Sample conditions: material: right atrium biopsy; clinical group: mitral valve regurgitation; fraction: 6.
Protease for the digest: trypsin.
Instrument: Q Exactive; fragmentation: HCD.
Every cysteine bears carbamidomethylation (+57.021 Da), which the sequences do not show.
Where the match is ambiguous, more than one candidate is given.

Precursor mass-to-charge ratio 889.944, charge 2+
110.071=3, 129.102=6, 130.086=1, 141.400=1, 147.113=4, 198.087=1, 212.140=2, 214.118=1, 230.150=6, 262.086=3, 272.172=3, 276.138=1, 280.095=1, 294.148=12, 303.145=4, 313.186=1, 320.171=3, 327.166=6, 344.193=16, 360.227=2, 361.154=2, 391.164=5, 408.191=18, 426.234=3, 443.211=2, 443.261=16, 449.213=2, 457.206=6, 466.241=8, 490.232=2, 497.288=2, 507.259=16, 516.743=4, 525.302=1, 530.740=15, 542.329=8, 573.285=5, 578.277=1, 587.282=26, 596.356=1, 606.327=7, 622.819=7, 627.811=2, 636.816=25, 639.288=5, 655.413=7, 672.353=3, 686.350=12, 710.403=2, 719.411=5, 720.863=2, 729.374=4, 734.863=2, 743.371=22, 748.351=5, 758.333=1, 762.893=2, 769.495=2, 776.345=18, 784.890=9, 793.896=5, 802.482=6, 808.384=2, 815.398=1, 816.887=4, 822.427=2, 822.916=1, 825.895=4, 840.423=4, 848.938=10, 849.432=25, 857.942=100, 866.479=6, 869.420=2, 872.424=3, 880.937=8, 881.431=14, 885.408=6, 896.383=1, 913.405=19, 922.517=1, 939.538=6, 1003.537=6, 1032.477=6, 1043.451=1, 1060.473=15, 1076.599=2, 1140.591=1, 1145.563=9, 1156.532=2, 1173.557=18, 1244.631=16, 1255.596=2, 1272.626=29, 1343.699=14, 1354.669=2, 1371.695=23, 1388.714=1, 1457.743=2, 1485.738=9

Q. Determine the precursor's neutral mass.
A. Computed: 1777.873 Da. Method: (m/z − 1.00728) × 2.

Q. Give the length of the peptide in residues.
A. 13 amino acid residues.

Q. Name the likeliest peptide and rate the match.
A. YREW[Trp->Kynurenin]HHFLVVNM[Oxidation]K
Confidence: 90%
Lower-ranked matches: none found

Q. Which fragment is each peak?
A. 110.071 H immonium; 129.102 y1-H2O; 130.086 y1-NH3; 147.113 y1; 214.118 internal VN; 230.150 y2-CH4SO; 262.086 internal NM[Oxidation]; 276.138 y2-H2O; 294.148 y2; 303.145 b2-NH3; 313.186 internal VVN; 320.171 b2; 344.193 y3-CH4SO; 360.227 internal FLV; 361.154 internal VNM[Oxidation]; 391.164 y3-NH3; 408.191 y3; 443.261 y4-CH4SO; 449.213 b3; 457.206 b6^2; 490.232 y4-NH3; 497.288 internal HFLV; 507.259 y4; 530.740 b7^2; 542.329 y5-CH4SO; 578.277 b8-H2O^2; 587.282 b8^2; 606.327 y5; 627.811 b9-H2O^2; 636.816 b9^2; 639.288 b4; 655.413 y6-CH4SO; 686.350 b10^2; 719.411 y6; 734.863 b11-NH3^2; 743.371 b11^2; 748.351 a5; 758.333 b5-H2O; 776.345 b5; 802.482 y7-CH4SO; 816.887 b12^2; 857.942 precursor-CH4SO^2; 866.479 y7; 880.937 precursor-H2O^2; 881.431 precursor-NH3^2; 885.408 a6; 896.383 b6-NH3; 913.405 b6; 939.538 y8-CH4SO; 1003.537 y8; 1032.477 a7; 1043.451 b7-NH3; 1060.473 b7; 1076.599 y9-CH4SO; 1140.591 y9; 1145.563 a8; 1156.532 b8-NH3; 1173.557 b8; 1244.631 a9; 1255.596 b9-NH3; 1272.626 b9; 1343.699 a10; 1354.669 b10-NH3; 1371.695 b10; 1457.743 a11; 1485.738 b11

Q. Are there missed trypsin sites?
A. 1 left uncut: after R2.